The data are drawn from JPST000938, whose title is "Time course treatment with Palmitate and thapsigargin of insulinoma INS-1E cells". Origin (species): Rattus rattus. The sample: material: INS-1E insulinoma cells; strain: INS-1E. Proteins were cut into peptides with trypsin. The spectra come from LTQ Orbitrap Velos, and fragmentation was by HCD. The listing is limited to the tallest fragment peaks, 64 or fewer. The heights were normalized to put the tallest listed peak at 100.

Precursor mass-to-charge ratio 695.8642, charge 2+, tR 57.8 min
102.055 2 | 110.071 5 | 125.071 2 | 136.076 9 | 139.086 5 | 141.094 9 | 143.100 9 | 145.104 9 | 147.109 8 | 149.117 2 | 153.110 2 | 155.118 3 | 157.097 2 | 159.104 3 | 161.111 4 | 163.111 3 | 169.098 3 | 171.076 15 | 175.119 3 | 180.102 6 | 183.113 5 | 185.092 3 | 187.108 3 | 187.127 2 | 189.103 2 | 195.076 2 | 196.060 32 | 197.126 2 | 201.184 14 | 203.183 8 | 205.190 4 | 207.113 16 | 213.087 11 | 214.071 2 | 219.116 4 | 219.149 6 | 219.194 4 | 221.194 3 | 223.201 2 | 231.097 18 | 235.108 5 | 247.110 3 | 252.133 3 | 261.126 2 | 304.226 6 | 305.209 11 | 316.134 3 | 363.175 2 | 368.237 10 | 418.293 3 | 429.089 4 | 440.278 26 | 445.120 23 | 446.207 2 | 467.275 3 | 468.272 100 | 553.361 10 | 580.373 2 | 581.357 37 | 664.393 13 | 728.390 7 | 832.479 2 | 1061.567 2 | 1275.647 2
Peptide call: [iTRAQ8plex]-YIM[Oxidation]VSFVDP (prob. 99%)
Formula: C58[13C]7H99N12[15N]O18S
Calculated monoisotopic mass: 1389.7157 Da
Backbone bonds with an ion: 6 of 8
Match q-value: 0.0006
Protein: Multifunctional procollagen lysine hydroxylase and glycosyltransferase LH3 (Plod3, Q5U367)
Location: 733-741
Order taken from the database: V4-F6
Annotated peaks:
ion	m/z
b1	468.272
b2	581.357
a1	440.278
y2	231.097
int(SF-CO)	207.113
b3-CH4SO	664.393
cleaved tag	305.209
y2-H2O	213.087
a2	553.361
immonium Y	136.076
b3	728.390
int(SF)	235.108
int(M[Oxidation]V-CO)	219.116
int(M[Oxidation]V)	247.110
int(VS-H2O)	169.098
int(VS)	187.108
b8	1275.647
b6	1061.567
int(IM[Oxidation])	261.126